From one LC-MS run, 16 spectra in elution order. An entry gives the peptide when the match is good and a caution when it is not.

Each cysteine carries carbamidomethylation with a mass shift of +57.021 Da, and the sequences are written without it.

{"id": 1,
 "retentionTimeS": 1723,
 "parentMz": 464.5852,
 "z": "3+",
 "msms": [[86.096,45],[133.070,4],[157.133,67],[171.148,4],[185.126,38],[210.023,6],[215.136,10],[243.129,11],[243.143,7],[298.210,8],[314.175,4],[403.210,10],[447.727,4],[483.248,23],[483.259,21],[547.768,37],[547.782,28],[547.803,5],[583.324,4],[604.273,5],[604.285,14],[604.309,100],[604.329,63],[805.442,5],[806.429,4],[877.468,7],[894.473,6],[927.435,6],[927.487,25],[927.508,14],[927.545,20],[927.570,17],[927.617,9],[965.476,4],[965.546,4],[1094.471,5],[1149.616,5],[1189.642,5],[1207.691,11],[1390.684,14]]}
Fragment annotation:
mz,ion
447.727,y8++
965.476,y9+
483.248,y9++
547.768,y10++
604.309,y11++
185.126,b2+
298.210,b3+
403.210,y7-H2O++
157.133,a2+
86.096,Imm-L/I
Top hit: AILEAASGYRGQR
Confidence: 90%
Other possibilities: none close
Mods: none
Chemical formula: C59H98N20O19
Calculated mass: 1390.7317 Da
Backbone bonds with an ion: 4 of 12
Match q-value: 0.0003
Source protein: Large ribosomal subunit protein bL20 (rplT, A0A2U8NV05)

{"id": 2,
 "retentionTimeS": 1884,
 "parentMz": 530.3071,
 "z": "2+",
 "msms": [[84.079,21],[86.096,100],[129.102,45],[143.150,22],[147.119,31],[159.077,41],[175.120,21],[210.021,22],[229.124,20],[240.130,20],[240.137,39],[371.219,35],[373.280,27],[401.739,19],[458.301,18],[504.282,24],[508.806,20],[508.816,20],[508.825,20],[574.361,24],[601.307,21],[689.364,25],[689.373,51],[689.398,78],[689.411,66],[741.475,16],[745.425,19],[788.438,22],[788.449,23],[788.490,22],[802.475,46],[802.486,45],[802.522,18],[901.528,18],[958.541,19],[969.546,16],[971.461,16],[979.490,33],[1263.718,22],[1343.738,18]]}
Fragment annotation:
mz,ion
574.361,y5+
788.449,y7+
901.528,y8+
958.541,y9+
159.077,b2+
129.102,y1-H2O+
86.096,Imm-L/I
Top hit: TGLDVSLLNK
Confidence: 75%
Other possibilities: something else (confidence 25%)

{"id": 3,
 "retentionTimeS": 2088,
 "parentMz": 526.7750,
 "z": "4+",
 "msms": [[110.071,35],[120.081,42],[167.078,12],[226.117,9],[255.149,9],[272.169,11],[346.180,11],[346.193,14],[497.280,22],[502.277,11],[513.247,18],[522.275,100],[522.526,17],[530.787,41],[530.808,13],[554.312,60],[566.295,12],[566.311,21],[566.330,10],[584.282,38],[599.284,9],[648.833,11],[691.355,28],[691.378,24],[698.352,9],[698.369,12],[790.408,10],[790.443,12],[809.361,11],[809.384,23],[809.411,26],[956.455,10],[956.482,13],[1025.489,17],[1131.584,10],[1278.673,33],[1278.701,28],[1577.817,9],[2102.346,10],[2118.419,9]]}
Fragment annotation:
mz,ion
272.169,y2+
497.280,y4+
554.312,y5+
691.355,y6+
346.180,y6++
790.443,y7+
502.277,y10++
530.787,y11++
1131.584,y12+
566.311,y12++
1278.673,y13+
698.352,b7+
255.149,y2-NH3+
513.247,b5-NH3+
584.282,b6-NH3+
809.384,b8-NH3+
956.455,b9-NH3+
599.284,b13-H2O++
648.833,b14-H2O++
956.482,b20-H2O++
522.275,p-H2O++++
522.526,p-NH3++++
226.117,int. PQ
110.071,Imm-H
120.081,Imm-F
Top hit: QGSTRAPQFAGGGVVHGPQPR
Confidence: 99%
Other possibilities: none close
Mods: none
Chemical formula: C90H142N32O27
Calculated mass: 2103.0722 Da
Backbone bonds with an ion: 10 of 20
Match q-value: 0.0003
Source protein: Large ribosomal subunit protein uL4 (rplD, A0ABM9GSW8)

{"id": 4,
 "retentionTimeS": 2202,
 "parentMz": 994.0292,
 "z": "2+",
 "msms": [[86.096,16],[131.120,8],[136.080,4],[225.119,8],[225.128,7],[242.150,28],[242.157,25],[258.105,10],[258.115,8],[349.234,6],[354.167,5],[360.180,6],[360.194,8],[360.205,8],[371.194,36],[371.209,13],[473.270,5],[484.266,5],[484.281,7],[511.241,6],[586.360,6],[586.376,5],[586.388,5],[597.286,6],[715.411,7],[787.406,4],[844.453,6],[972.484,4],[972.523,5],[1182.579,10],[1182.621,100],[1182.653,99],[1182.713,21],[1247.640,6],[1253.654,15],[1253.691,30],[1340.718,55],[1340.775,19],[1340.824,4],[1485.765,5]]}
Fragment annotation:
mz,ion
360.194,y3+
586.360,y5+
715.411,y6+
844.453,y7+
972.523,y8+
1182.653,y10+
1253.691,y11+
1340.718,y12+
242.150,b2+
371.194,b3+
484.281,b4+
1485.765,y13-H2O+
225.119,b2-NH3+
354.167,b3-NH3+
787.406,b7-H2O+
597.286,int. PIQEE
86.096,Imm-L/I
Top hit: LQEIYSAPIQEELIGQR
Confidence: 99%
Other possibilities: none close
Mods: none
Chemical formula: C88H143N23O29
Calculated mass: 1986.0422 Da
Backbone bonds with an ion: 11 of 16
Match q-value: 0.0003

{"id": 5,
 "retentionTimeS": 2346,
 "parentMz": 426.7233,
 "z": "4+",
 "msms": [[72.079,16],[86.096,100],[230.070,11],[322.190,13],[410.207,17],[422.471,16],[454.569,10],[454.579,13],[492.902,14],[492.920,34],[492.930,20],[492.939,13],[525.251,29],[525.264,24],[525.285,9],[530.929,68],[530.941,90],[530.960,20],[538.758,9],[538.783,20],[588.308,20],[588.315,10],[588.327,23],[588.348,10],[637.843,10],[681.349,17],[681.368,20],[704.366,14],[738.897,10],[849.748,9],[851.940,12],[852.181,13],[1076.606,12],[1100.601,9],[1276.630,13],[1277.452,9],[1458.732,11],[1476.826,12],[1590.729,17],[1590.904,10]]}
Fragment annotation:
mz,ion
322.190,y2+
410.207,y6++
538.783,y8++
588.315,y9++
637.843,y10++
681.368,y11++
454.579,y11+++
492.920,y12+++
530.929,y13+++
1458.732,y12-H2O+
422.471,p-NH3++++
72.079,Imm-V
86.096,Imm-L/I
Top hit: LNDSVVKEDRPEFR
Confidence: 99%
Other possibilities: none close
Mods: none
Chemical formula: C73H118N22O25
Calculated mass: 1702.8638 Da
Backbone bonds with an ion: 8 of 13
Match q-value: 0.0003
Source protein: Large ribosomal subunit protein uL30 (rpmD, A0A2U8NME7)

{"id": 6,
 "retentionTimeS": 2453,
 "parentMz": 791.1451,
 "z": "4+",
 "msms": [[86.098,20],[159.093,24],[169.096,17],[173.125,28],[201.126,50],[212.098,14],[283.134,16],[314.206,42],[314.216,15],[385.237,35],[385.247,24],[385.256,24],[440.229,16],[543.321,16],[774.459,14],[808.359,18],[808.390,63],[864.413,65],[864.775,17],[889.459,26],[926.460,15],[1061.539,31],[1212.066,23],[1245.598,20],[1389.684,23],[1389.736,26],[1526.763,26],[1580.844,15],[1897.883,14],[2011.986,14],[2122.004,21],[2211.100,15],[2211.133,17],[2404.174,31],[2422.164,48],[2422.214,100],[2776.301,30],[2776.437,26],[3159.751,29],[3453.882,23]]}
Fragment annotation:
mz,ion
774.459,y7+
889.459,y8+
1061.539,y10+
1389.684,y14+
1526.763,y15+
1212.066,y24++
808.390,y24+++
864.413,y26+++
926.460,y27+++
201.126,b2+
314.206,b3+
385.247,b4+
173.125,a2+
169.096,int. PA
86.098,Imm-L/I
159.093,Imm-W
Top hit: SIIAWPAPNAQNTEAAHGSALGDDEVAATKR
Confidence: 90%
Other possibilities: none close
Mods: none
Chemical formula: C135H213N41O47
Calculated mass: 3160.5538 Da
Backbone bonds with an ion: 10 of 30
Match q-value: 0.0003

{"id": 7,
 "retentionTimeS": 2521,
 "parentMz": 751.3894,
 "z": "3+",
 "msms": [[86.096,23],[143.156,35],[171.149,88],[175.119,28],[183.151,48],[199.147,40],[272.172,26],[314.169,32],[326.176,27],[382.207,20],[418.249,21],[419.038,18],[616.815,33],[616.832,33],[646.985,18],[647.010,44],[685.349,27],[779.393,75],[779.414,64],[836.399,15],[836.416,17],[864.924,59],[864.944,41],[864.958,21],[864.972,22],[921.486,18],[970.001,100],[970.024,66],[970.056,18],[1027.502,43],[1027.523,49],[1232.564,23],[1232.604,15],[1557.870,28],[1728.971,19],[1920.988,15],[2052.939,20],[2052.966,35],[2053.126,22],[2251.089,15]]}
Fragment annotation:
mz,ion
175.119,y1+
418.249,y3+
1232.604,y11+
616.815,y11++
779.393,y14++
836.416,y15++
864.924,y16++
921.486,y17++
970.001,y18++
1027.502,y19++
199.147,b2+
314.169,b3+
1920.988,y18-H2O+
171.149,a2+
382.207,int. PLGN
86.096,Imm-L/I
Top hit: VVDPLGNPIDGLGEIETDSRR
Confidence: 90%
Other possibilities: none close
Mods: none
Chemical formula: C95H158N28O35
Calculated mass: 2251.1444 Da
Backbone bonds with an ion: 9 of 20
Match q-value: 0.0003
Source protein: ATP synthase subunit alpha (atpA, A0ABN8UT89)

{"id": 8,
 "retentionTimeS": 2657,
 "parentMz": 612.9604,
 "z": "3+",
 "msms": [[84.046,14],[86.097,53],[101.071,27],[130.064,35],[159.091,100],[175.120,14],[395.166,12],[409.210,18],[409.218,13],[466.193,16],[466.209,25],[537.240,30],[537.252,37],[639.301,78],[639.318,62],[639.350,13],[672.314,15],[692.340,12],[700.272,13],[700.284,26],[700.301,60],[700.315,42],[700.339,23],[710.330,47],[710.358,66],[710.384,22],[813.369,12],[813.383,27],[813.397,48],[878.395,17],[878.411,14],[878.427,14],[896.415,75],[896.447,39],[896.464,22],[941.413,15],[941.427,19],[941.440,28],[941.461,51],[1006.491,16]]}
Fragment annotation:
mz,ion
175.120,y1+
409.218,y3+
639.318,y5+
710.358,y6+
896.415,y7+
395.166,b4+
466.209,b5+
537.240,b6+
700.301,b7+
813.383,b8+
941.440,b9+
692.340,y6-H2O+
878.411,y7-H2O+
1006.491,y8-H2O+
86.097,Imm-L/I
101.071,Imm-Q
159.091,Imm-W
Top hit: AADHAAYLQWATESFR
Confidence: 99%
Other possibilities: none close
Mods: none
Chemical formula: C83H117N23O25
Calculated mass: 1835.8591 Da
Backbone bonds with an ion: 10 of 15
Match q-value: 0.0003
Source protein: 5-methyltetrahydropteroyltriglutamate--homocysteine methyltransferase (metE, A0ABN8VG45)

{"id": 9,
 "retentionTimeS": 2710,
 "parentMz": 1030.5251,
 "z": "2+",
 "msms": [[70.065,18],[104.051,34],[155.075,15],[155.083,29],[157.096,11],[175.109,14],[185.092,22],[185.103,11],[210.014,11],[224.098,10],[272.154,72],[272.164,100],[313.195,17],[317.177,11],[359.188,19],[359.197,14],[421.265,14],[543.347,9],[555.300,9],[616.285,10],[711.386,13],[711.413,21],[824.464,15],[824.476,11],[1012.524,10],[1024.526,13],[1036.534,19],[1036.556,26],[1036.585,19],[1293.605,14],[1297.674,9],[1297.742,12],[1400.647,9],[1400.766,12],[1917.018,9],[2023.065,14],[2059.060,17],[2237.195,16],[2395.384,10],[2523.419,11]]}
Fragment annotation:
mz,ion
175.109,y2+
272.164,y3+
359.197,y4+
555.300,b6+
711.386,b7+
824.476,b8+
1036.556,b10+
1297.674,b12+
157.096,y2-H2O+
70.065,Imm-P
104.051,Imm-M
Top hit: AAMPALRIPDFNMSSVSPGV
Confidence: 90%
Other possibilities: none close
Mods: none
Chemical formula: C90H146N24O27S2
Calculated mass: 2059.0231 Da
Backbone bonds with an ion: 8 of 19
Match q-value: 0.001

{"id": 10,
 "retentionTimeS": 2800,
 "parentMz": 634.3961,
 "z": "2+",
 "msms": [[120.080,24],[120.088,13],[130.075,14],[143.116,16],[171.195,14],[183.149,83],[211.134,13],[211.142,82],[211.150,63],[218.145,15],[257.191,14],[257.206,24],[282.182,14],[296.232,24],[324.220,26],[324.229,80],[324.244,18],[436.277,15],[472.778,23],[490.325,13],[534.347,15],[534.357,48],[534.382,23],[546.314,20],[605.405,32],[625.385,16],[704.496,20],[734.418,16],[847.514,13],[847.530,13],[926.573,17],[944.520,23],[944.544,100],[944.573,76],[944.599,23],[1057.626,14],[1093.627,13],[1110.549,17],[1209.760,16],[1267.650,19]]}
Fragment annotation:
mz,ion
944.544,y10+
472.778,y10++
1057.626,y11+
211.142,b2+
324.229,b3+
183.149,a2+
296.232,a3+
625.385,p-H2O++
Top hit: LPLLALVATGGSR
Confidence: 60%
Other possibilities: something else (confidence 40%)

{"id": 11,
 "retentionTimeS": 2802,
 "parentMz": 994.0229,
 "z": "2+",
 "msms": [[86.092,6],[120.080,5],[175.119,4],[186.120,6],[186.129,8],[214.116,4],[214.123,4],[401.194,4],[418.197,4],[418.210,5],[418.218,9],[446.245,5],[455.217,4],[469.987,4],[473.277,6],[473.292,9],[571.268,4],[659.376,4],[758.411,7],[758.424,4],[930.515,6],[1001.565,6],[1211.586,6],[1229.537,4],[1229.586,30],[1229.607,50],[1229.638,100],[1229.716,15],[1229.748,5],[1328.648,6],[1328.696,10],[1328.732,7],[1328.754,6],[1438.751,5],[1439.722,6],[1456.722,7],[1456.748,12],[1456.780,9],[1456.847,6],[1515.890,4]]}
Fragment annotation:
mz,ion
175.119,y1+
473.277,y5+
758.411,y8+
930.515,y10+
1456.748,y15+
214.116,b2+
418.210,b4+
758.424,b7+
1229.638,b12+
1328.696,b13+
1438.751,y15-H2O+
1439.722,y15-NH3+
186.120,a2+
120.080,Imm-F
Top hit: NVFGIQVPMATAVADVAGAR
Confidence: 90%
Other possibilities: none close
Mods: none
Chemical formula: C87H143N25O26S
Calculated mass: 1986.0357 Da
Backbone bonds with an ion: 9 of 19
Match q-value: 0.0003

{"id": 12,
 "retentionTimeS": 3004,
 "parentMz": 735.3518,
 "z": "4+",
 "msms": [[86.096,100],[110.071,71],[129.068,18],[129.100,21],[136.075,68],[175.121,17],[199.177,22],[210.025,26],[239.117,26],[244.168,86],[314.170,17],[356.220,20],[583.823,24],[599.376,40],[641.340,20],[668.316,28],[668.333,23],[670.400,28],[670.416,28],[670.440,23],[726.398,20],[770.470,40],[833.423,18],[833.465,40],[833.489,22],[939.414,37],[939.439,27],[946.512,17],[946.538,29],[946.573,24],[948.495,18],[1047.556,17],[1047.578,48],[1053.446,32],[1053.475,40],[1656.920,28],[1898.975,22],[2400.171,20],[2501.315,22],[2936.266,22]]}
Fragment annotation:
mz,ion
244.168,y2+
599.376,y5+
670.416,y6+
833.465,y7+
948.495,y8+
668.316,b6+
939.414,b18++
1053.475,b20++
314.170,int. AEL
356.220,int. ELL
86.096,Imm-L/I
110.071,Imm-H
136.075,Imm-Y
Top hit: IGVHTCPGGDQDSTHSLDIDYAELLPK
Confidence: 90%
Other possibilities: none close
Mods: only the fixed ones
Chemical formula: C126H196N34O45S
Calculated mass: 2937.3815 Da
Backbone bonds with an ion: 7 of 26
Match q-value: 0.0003

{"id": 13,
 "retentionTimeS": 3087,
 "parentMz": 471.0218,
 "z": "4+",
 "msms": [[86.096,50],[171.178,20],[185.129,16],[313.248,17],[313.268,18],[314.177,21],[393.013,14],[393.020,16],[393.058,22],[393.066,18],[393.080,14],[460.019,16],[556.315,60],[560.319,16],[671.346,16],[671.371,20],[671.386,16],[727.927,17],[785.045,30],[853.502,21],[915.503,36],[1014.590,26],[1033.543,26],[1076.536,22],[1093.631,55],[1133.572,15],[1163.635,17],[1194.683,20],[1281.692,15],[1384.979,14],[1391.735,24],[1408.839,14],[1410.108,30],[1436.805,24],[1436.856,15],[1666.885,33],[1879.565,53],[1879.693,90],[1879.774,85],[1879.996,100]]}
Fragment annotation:
mz,ion
915.503,y7+
1014.590,y8+
556.315,y9++
671.371,y11++
185.129,b2+
314.177,b3+
1093.631,y9-H2O+
1194.683,y10-H2O+
1436.805,y12-H2O+
86.096,Imm-L/I
Top hit: IAELLETPVIEADRRR
Confidence: 90%
Other possibilities: none close
Mods: none
Chemical formula: C81H141N25O26
Calculated mass: 1880.0480 Da
Backbone bonds with an ion: 6 of 15
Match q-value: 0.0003
Source protein: Phosphoenolpyruvate carboxylase (ppc, A0A927BHP2)

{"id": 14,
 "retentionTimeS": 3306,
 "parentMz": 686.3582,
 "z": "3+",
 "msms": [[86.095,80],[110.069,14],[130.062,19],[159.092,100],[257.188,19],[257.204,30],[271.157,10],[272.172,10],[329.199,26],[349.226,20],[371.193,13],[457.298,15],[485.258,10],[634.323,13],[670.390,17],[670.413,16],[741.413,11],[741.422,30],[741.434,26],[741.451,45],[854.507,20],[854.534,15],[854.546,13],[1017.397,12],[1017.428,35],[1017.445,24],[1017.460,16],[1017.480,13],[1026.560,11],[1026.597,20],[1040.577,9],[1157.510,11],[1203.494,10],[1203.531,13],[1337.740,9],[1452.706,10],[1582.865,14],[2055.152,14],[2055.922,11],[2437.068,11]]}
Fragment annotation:
mz,ion
329.199,y3+
670.390,y6+
741.434,y7+
854.534,y8+
1017.445,b10+
1203.531,b11+
86.095,Imm-L/I
159.092,Imm-W
Top hit: MGSGKGSPEWWIANVKPGR
Confidence: 90%
Other possibilities: none close
Mods: none
Chemical formula: C92H141N27O25S
Calculated mass: 2056.0313 Da
Backbone bonds with an ion: 5 of 18
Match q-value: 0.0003
Source protein: Large ribosomal subunit protein uL16 (rplP, A0A2U8NMH0)

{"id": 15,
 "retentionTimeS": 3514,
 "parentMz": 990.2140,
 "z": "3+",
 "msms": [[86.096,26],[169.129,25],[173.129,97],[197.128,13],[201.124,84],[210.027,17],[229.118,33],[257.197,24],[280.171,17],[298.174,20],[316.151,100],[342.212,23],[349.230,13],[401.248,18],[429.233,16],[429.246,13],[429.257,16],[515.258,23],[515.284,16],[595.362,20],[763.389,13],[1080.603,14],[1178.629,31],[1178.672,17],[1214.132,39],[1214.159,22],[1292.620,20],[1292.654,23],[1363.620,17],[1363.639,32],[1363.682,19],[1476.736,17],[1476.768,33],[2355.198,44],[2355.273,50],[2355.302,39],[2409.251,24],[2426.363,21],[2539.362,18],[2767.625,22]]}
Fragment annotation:
mz,ion
515.258,y4+
1292.620,y11+
1363.639,y12+
1476.736,y13+
1178.629,y22++
1214.159,y23++
201.124,b2+
316.151,b3+
429.233,b4+
2409.251,y23-H2O+
173.129,a2+
197.128,int. PV
229.118,int. DL
298.174,int. PVT
86.096,Imm-L/I
Top hit: TVDLIAPVTVEALGLIASGQKEFTPQDR
Confidence: 90%
Other possibilities: none close
Mods: none
Chemical formula: C132H218N34O43
Calculated mass: 2967.5917 Da
Backbone bonds with an ion: 9 of 27
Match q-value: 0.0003

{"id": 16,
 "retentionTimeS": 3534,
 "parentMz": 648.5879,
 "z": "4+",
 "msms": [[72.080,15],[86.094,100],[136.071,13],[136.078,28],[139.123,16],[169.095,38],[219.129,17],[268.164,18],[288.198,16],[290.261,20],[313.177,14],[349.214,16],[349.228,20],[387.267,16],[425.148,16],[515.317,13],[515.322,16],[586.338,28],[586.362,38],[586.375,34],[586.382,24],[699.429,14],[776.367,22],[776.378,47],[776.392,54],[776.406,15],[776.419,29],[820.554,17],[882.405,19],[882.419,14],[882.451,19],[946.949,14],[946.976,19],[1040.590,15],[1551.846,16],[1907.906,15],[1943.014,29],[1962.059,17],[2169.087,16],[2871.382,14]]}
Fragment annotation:
mz,ion
288.198,y2+
387.267,y3+
515.322,y4+
586.362,y5+
1040.590,y9+
776.392,b13++
882.419,b15++
946.949,b16++
72.080,Imm-V
86.094,Imm-L/I
Top hit: VRLEPQRGWEANDPDELAQVLR
Confidence: 90%
Other possibilities: none close
Mods: none
Chemical formula: C112H179N35O36
Calculated mass: 2590.3252 Da
Backbone bonds with an ion: 7 of 21
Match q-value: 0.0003
Source protein: Catalase-peroxidase (katG, A0ABM9H6E3)

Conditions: organism=Streptomyces globisporus. A Streptomyces globisporus isolate (strain M1) from the rhizosphere of a traditional medicinal plant was characterised as a source of antimicrobial secondary metabolites. Its intracellular proteome from mycelium of a three-day broth culture was profiled by a single label-free shotgun proteomics run. Recorded for this sample: strain: M1 (rhizosphere isolate); material: mycelium (intracellular proteins); time: 3 days; extract: tryptic/Lys-C peptides of TCA-precipitated protein. Digestion of the proteins employed trypsin. Note that the instrument was TripleTOF 5600.